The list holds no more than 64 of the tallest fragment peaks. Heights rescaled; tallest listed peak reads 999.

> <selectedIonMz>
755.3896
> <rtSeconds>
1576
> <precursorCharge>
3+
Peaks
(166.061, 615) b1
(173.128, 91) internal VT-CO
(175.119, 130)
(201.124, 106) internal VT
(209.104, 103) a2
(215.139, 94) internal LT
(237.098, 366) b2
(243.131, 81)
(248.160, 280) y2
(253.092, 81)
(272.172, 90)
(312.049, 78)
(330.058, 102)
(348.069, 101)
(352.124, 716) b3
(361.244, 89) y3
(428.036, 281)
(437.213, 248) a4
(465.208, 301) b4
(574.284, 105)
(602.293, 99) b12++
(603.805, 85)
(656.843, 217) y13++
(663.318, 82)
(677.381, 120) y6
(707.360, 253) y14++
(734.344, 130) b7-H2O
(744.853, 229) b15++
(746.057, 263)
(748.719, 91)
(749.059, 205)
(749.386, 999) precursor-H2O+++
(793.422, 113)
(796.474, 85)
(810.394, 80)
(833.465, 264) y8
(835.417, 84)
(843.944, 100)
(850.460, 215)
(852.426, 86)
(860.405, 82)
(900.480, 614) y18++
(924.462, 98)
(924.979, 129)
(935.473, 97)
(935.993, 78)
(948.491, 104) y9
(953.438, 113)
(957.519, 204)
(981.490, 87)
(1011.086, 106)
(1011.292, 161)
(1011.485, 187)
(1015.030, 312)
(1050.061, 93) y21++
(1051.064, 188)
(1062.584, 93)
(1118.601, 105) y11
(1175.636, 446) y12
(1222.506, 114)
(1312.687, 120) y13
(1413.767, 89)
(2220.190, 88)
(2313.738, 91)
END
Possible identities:
1. (fo)-HADLTSVVTHGGLDGVTSQLTK - 90%
Intensity explained: 58% | Backbone bonds with an ion: 15 of 21 | Source protein: FeS assembly protein SufD (sufD, A0A0H3C7S9) | Residues: 201-222 | Stretches of unproven order: T5-V8, T17-Q19, T21-K22

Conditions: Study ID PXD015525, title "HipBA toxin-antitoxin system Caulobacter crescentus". organism=Caulobacter vibrioides NA1000. The sample: strain: NA1000; material: cells; genotype: wild type; time: exponential phase; medium: PYE; extract: SCX fraction, IMAC phosphopeptide enrichment. Cleaved with trypsin. Mass spectrometer Q Exactive, fragmentation HCD.